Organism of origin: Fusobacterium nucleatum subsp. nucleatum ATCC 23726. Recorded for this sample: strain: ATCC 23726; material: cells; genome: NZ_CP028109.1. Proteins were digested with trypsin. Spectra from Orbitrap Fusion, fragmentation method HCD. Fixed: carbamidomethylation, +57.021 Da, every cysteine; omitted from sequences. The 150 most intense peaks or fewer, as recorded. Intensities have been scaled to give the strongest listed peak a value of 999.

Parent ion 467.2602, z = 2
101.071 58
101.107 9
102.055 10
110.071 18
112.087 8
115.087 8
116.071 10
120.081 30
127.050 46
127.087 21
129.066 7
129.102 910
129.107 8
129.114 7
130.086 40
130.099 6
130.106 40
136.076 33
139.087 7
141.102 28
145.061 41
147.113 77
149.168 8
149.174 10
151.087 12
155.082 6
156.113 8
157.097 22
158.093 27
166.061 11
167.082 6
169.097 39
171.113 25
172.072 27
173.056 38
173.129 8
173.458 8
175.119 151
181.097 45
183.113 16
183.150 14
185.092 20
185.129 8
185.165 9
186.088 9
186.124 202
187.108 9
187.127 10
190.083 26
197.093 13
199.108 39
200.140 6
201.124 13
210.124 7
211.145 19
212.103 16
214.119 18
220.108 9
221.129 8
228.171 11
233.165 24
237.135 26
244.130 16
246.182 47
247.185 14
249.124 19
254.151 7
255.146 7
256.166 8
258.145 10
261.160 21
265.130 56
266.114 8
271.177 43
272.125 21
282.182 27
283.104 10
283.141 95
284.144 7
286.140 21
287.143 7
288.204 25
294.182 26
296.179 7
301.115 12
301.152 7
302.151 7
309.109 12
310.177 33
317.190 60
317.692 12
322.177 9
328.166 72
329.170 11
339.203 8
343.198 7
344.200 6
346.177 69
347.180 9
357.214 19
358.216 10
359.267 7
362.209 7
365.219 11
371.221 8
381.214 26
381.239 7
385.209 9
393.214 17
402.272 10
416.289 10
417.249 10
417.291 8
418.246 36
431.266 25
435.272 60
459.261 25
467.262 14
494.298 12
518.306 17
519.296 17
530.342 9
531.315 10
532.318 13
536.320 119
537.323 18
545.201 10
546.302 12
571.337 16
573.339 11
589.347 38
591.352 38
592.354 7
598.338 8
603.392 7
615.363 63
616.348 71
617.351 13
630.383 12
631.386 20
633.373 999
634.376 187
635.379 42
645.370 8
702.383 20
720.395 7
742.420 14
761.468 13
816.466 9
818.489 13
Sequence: N[+0.9840]GKPTFLR
Certainty: confident, 99%
Theoretical neutral mass: 932.5080 Da; Share of listed intensity explained: 52%; Cleavages seen: 7 of 7; Species: Fusobacterium nucleatum; Observed mass: 932.506 Da; Order taken from the database: none
Fragment ions: y1 = 175.119; y2 = 288.204; y3 = 435.272; y4 = 536.320; y5 = 633.373; y5^2+ = 317.190; y6 = 761.468; y6^2+ = 381.239; y7 = 818.489; b2 = 173.056; b3 = 301.152; y1-NH3 = 158.093; y2-NH3 = 271.177; y3-NH3 = 418.246; y4-H2O = 518.306; y4-NH3 = 519.296; y5-H2O = 615.363; y5-NH3 = 616.348; b3-H2O = 283.141; a2 = 145.061; p^2+ = 467.262; internal-PT-CO = 171.113; internal-PT-H2O = 181.097; internal-GK = 186.124; internal-PT = 199.108; internal-TF-CO = 221.129; internal-FL-CO = 233.165; internal-TF = 249.124; internal-FL = 261.160; internal-PTF-H2O = 328.166; internal-TFL-H2O = 344.200; internal-PTF = 346.177; internal-TFL = 362.209; internal-PTFL = 459.261; K immonium = 101.107; R-NH3 immonium = 112.087; F immonium = 120.081; R immonium = 129.114; internal-GK isotope = 187.127; b3-H2O isotope = 284.144; y5^2+ isotope = 317.692; internal-PTF-H2O isotope = 329.170; internal-PTF isotope = 347.180; y4 isotope = 537.323; y5-NH3 isotope = 617.351; y5 isotope = 634.376; y5 2nd isotope = 635.379